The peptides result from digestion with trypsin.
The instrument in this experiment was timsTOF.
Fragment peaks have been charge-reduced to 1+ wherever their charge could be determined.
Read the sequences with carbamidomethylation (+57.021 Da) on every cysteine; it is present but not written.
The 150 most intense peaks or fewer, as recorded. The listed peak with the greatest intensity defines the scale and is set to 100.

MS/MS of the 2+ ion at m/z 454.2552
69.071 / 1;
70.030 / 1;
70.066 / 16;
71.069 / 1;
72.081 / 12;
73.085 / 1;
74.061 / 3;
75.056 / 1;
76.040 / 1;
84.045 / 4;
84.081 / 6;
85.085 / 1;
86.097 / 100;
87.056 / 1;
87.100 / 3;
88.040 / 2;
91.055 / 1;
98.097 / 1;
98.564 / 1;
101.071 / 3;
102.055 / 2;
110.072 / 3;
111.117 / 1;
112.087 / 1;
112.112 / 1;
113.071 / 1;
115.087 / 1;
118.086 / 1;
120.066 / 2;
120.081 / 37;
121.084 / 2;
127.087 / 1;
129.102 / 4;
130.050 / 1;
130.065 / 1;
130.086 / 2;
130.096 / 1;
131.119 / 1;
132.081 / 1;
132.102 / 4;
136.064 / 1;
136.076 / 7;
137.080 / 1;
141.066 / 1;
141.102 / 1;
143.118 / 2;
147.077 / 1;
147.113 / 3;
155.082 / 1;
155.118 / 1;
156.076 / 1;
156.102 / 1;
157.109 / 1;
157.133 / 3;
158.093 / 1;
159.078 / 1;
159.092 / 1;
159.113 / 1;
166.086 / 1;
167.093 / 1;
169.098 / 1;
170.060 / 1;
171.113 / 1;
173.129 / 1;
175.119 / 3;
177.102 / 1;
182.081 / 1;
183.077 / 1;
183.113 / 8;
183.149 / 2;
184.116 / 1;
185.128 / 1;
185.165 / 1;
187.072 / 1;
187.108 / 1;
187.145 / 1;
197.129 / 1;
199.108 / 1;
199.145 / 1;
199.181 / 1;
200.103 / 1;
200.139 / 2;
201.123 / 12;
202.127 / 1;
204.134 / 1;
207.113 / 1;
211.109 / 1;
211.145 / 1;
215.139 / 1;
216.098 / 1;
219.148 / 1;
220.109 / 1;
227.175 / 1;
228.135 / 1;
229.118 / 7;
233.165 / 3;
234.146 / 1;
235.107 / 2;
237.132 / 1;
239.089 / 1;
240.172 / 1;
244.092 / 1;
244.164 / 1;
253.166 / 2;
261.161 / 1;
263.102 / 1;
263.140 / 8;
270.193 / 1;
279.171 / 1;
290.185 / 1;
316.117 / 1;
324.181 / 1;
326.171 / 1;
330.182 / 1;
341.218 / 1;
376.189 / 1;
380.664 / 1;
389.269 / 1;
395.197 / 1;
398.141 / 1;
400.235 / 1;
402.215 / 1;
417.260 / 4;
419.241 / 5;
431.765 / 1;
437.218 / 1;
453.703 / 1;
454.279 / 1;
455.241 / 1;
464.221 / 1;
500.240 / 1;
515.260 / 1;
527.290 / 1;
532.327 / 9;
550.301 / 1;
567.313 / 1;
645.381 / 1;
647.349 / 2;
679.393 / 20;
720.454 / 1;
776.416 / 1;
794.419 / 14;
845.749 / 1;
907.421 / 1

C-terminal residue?
The residue is phenylalanine (F).

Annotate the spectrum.
ion	m/z
imm P	70.066
imm P isotope	71.069
imm L/I	86.097
imm L/I isotope	87.100
imm D	88.040
imm R-NH3	112.087
imm F	120.081
imm F isotope	121.084
y1	166.086
a2	201.123
a2 isotope	202.127
b2-H2O	211.109
b2	229.118
internal FL-CO	233.165
internal DF-CO	235.107
internal FL	261.161
internal DF	263.102
y2	263.140
internal LR	270.193
b3	376.189
y3-NH3	402.215
internal FLR	417.260
y3	419.241
y4	532.327
y5	679.393
y6-H2O	776.416
y6	794.419

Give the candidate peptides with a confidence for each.
LDFLRPF
Chance of being right: 99%

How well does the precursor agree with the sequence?
Referenced to the computed m/z of 454.2554, the error is -0.5 ppm.

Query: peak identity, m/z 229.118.
m/z 229.118 = b2; the first 2 residues (LD), charge 1+.

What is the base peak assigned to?
Ion imm L/I is the peak at m/z 86.097: the immonium ion of leucine or isoleucine.

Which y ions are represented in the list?
y1, y2, y3, y4, y5 and y6.